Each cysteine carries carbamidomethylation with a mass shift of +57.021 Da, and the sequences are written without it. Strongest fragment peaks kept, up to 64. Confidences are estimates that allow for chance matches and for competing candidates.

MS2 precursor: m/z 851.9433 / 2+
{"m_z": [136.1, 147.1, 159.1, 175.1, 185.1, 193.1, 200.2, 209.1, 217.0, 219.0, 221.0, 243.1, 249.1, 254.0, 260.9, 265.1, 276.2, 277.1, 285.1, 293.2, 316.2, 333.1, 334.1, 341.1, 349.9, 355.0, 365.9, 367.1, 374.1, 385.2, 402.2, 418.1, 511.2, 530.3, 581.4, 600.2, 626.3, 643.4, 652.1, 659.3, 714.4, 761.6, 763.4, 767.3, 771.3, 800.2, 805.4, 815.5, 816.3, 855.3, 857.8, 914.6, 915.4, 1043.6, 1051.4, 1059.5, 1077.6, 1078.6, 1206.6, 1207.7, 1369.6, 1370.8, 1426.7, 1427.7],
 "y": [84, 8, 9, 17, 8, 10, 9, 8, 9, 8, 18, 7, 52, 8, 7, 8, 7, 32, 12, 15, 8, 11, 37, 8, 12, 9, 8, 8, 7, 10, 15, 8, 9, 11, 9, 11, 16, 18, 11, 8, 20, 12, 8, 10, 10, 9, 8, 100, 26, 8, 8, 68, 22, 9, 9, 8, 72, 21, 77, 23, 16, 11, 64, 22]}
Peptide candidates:
1. YLGYEYVTALQNLR (0.99)
Error: -0.3 ppm | Matched intensity: 63% | Backbone bonds with an ion: 11 of 13 | Measured neutral mass: 1701.872 Da | Specificity: one end was not made by the enzyme
Identified fragments:
- 815.5: y7
- 1206.6: y10
- 1077.6: y9
- 914.6: y8
- 1426.7: y12
- 249.1: a2
- 334.1: b3
- 277.1: b2
- 816.3: y7 M+1
- 1207.7: y10 M+1
- 1427.7: y12 M+1
- 915.4: y8 M+1
- 1078.6: y9 M+1
- 714.4: y6
- 643.4: y5
- 175.1: y1
- 1369.6: y11
- 626.3: b5
- 402.2: y3
- 530.3: y4
- 771.3: b6-H2O
- 385.2: y3-NH3
- 316.2: b3-H2O
- 1059.5: y9-H2O

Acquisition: Protease: trypsin. Note that fragmentation was by HCD. Fragments were measured at unit resolution, so match them within 0.5 m/z.